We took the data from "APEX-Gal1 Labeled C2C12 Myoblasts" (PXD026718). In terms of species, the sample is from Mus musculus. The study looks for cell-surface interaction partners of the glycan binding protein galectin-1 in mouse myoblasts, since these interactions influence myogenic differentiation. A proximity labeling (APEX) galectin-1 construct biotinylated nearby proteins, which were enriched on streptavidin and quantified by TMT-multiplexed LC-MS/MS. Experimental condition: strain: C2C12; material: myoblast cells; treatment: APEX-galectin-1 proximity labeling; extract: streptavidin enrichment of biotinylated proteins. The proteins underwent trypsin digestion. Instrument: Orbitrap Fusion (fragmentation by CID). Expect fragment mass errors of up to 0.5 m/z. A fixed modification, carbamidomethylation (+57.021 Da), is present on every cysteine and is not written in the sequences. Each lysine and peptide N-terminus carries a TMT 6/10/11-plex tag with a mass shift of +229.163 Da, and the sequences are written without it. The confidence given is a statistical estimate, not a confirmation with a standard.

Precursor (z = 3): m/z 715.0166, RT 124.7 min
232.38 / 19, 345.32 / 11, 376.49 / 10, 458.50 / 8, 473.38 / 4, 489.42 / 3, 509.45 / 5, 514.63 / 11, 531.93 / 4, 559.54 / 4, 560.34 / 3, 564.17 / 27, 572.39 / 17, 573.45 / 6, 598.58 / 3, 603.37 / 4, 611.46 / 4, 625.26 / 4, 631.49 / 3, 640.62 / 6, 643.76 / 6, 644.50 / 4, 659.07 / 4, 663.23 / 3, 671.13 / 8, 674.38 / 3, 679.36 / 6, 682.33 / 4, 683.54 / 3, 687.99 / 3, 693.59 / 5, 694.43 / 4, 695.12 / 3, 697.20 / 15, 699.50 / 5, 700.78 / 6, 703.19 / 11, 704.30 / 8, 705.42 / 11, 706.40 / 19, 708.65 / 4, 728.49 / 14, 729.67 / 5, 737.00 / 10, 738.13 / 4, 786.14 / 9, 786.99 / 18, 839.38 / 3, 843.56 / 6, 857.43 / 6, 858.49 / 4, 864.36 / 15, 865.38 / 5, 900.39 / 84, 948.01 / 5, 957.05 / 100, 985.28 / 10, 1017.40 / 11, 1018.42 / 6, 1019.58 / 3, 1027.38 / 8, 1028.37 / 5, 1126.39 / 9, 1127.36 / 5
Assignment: M[+15.9949]EDSGVYVCEGVNLIGR, 0.99
Formula: C87[13C]4H148N23[15N]O31S2
Calculated monoisotopic mass: 2142.0288 Da
Share of listed intensity explained: 49%
Bond coverage: 11 of 16
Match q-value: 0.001
Precursor neutral mass: 2142.028 Da
Residues the ladder does not order: M1-V6
Peak annotations:
- b14(2+), 900.39
- b8(2+), 564.17
- y2, 232.38
- y5, 572.39
- b6, 864.36
- y7, 728.49
- y3, 345.32
- y9, 1017.40
- b16(2+), 985.28
- b11(2+), 737.00
- b8, 1126.39
- b12(2+), 786.14
- y4, 458.50
- b7, 1027.38
- y8, 857.43
- y11(2+), 640.62
- b13(2+), 843.56
- b9(2+), 643.76
- y9+i, 1018.42
- y5+i, 573.45
- y7+i, 729.67
- b6+i, 865.38
- b7+i, 1028.37
- y9(2+), 509.45
- b8+i, 1127.36
- y8+i, 858.49